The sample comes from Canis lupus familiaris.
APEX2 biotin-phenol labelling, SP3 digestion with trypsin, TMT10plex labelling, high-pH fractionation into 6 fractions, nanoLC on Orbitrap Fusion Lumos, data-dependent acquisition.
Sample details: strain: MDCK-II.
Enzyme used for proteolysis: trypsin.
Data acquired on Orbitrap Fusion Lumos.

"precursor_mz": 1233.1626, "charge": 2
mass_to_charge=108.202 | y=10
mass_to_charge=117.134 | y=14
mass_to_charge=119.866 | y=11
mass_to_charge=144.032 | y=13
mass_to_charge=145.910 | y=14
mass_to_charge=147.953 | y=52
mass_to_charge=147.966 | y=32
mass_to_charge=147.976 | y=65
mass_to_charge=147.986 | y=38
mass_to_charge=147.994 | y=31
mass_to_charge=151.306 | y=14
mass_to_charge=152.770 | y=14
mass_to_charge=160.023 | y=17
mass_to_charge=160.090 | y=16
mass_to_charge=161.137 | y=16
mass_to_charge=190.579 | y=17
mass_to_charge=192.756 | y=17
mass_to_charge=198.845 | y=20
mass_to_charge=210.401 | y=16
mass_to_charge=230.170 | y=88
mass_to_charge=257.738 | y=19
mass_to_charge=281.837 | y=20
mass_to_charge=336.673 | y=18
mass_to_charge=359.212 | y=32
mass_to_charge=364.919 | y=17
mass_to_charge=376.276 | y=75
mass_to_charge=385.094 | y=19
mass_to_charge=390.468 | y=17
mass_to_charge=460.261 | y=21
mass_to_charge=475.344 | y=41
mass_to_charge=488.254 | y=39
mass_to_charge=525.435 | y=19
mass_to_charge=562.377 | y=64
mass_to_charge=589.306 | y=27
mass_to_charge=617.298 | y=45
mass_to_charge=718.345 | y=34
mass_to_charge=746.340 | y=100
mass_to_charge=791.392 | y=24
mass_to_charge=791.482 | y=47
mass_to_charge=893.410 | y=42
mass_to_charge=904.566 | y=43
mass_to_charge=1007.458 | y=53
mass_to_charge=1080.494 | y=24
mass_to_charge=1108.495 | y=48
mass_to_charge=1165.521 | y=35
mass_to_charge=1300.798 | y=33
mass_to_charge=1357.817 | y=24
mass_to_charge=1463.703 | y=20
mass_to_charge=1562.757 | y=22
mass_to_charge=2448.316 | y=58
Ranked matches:
1. [+229.1629]-EEEEFNTGPLSVLTQSVK[+229.1629] (confident)
Mods: a TMT 6/10/11-plex tag on the N-terminus and a TMT 6/10/11-plex tag on K18
Formula: C103[13C]8H179N23[15N]2O37
Monoisotopic mass: 2464.3103 Da
Share of listed intensity explained: 56%
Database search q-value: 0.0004
Protein: Small nuclear ribonucleoprotein Sm D2 (SNRPD2, A0A8C0P2C0)
Location: 58-75
Organism: Canis lupus
Precursor neutral mass: 2464.311 Da
Order taken from the database: P9-V12, T14-Q15
Explained peaks: 230.170 is cleaved tag | 359.212 is b1 | 376.276 is y1 | 460.261 is a2 | 475.344 is y2 | 488.254 is b2 | 562.377 is y3 | 589.306 is a3 | 617.298 is b3 | 718.345 is a4 | 746.340 is b4 | 791.482 is y5 | 893.410 is b5 | 904.566 is y6 | 1007.458 is b6 | 1108.495 is b7 | 1165.521 is b8 | 1300.798 is y10 | 1357.817 is y11